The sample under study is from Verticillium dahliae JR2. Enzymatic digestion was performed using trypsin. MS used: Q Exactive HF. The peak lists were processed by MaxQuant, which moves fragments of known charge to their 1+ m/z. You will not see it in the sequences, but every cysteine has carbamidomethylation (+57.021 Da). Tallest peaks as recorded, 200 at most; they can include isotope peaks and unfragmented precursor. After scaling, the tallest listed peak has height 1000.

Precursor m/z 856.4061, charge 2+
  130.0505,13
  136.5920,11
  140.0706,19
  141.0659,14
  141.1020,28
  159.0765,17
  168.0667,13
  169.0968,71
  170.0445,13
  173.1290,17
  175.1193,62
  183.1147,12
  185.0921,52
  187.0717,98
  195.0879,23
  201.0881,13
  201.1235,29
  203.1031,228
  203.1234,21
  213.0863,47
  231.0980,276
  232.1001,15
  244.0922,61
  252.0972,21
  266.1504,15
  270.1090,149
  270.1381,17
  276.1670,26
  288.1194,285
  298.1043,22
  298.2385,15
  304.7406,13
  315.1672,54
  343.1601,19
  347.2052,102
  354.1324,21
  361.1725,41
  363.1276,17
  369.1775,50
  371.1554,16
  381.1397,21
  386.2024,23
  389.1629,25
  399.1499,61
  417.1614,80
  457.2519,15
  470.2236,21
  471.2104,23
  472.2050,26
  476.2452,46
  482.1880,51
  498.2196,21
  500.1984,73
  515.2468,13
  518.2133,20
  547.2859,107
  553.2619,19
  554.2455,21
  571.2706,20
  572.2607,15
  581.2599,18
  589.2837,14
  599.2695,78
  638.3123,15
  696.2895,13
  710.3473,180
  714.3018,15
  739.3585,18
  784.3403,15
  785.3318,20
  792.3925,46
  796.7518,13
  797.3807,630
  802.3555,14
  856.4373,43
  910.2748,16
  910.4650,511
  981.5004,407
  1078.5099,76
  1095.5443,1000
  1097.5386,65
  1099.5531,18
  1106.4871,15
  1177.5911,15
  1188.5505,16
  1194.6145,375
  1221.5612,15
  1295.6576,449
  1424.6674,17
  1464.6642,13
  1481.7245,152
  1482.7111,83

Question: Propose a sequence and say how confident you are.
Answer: TEGETVNALSYAEATR - confident

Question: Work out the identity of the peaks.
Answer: 1095.5443 y10, 797.3807 y7, 910.4650 y8, 1295.6576 y12, 981.5004 y9, 1194.6145 y11, 288.1194 b3, 231.0980 b2, 203.1031 a2, 710.3473 y6, 1481.7245 y14, 270.1090 b3-H2O, 547.2859 y5, 347.2052 y3, 187.0717 int(EG), 417.1614 b4, 599.2695 b6-H2O, 1078.5099 y10-NH3, 500.1984 b5-H2O, 175.1193 y1, 399.1499 b4-H2O, 315.1672 int(TVN), 213.0863 b2-H2O, 476.2452 y4, 201.1235 int(TV), 276.1670 y2, 386.2024 int(TVNA), 518.2133 b5, 785.3318 b8-NH3, 159.0765 int(EG-CO), 173.1290 int(TV-CO), 714.3018 b7-NH3, 1177.5911 y11-NH3, 232.1001 b2 M+1, 802.3555 b8, 201.0881 int(AE), 183.1147 int(TV-H2O)

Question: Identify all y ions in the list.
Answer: y1, y2, y3, y4, y5, y6, y7, y8, y9, y10, y11, y12 and y14.

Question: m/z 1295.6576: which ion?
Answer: The ion at m/z 1295.6576 is y12, corresponding to the last 12 residues (TVNALSYAEATR), charge 1+.